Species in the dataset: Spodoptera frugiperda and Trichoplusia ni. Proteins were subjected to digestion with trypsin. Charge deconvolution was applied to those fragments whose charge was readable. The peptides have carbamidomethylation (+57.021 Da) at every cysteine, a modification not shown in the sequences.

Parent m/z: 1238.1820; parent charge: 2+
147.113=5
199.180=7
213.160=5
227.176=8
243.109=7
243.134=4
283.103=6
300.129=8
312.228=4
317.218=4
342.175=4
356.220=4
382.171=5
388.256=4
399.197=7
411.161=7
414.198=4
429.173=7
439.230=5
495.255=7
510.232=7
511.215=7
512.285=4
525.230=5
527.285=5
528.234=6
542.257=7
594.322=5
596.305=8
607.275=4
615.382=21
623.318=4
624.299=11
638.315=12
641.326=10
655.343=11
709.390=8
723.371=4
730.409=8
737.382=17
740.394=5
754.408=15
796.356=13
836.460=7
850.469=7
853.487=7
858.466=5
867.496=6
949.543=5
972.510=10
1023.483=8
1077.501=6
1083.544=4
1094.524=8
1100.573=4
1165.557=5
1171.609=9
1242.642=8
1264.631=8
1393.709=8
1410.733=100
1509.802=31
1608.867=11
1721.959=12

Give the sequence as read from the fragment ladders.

The 2+ precursor ion, m/z 1238.1820, has neutral mass 2474.349 Da.

Reading from the C-terminal end, the y series starts at water plus a proton (19.018):
y1 147.113: +128.095 = K
y3 317.218: +170.105 = a gap that fits A + V, or G + L/I (order open)
y4 388.256: +71.038 = A
y ion 615.382: +227.126 = a gap that fits A + R, or L/I + N, or Q + V (order open)
y ion 730.409: +115.027 = D
y ion 858.466: +128.057 = Q
y ion 972.510: +114.044 = N
y ion 1100.573: +128.063 = Q
y ion 1171.609: +71.036 = A
y ion 1242.642: +71.033 = A
y ion 1410.733: +168.091 = a gap that fits A + P (order open)
y ion 1509.802: +99.069 = V
y ion 1608.867: +99.065 = V
y ion 1721.959: +113.092 = L/I
Taking the last y ion from MH+ leaves 753.40 = an unassigned stretch

b series, read from the N-terminus, starting from a proton (1.007):
b2 227.176: +226.169 = maybe L/I + L/I
b3 356.220: +129.044 = E
b5 527.285: +171.065 = a gap that fits G + N (order open)
b6 655.343: +128.058 = Q
b7 754.408: +99.065 = V
b8 867.496: +113.088 = L/I

Putting the steps together: <gap 226.169>E<gap 171.065>QVLVV<gap 168.091>AAQNQD<gap 227.126>A<gap 170.105>K. This is not a full sequence. Mass does not tell L from I, so L stands for either.

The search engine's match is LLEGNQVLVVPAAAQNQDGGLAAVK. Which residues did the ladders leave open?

226.169 = LL (calculated 226.168)
171.065 = GN (calculated 171.064)
168.091 = PA (calculated 168.090)
227.126 = GGL (calculated 227.127)
170.105 = AV (calculated 170.106)
The peptide's calculated mass is 2474.349 Da.

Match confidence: almost certain, 99%
Peak assignments:
147.113 → y1
317.218 → y3
388.256 → y4
615.382 → y7
730.409 → y8
858.466 → y9
972.510 → y10
1100.573 → y11
1171.609 → y12
1242.642 → y13
1410.733 → y15
1509.802 → y16
1608.867 → y17
1721.959 → y18
227.176 → b2
356.220 → b3
527.285 → b5
655.343 → b6
754.408 → b7
867.496 → b8
1083.544 → y11-NH3
1393.709 → y15-NH3
638.315 → b6-NH3
737.382 → b7-NH3
850.469 → b8-NH3
949.543 → b9-NH3
199.180 → a2
213.160 → VL internal
243.109 → NQ internal
243.134 → LE internal
300.129 → GNQ internal
312.228 → VLV internal
342.175 → NQV internal
399.197 → GNQV internal
414.198 → LEGN internal
429.173 → EGNQ internal
439.230 → PAAAQ internal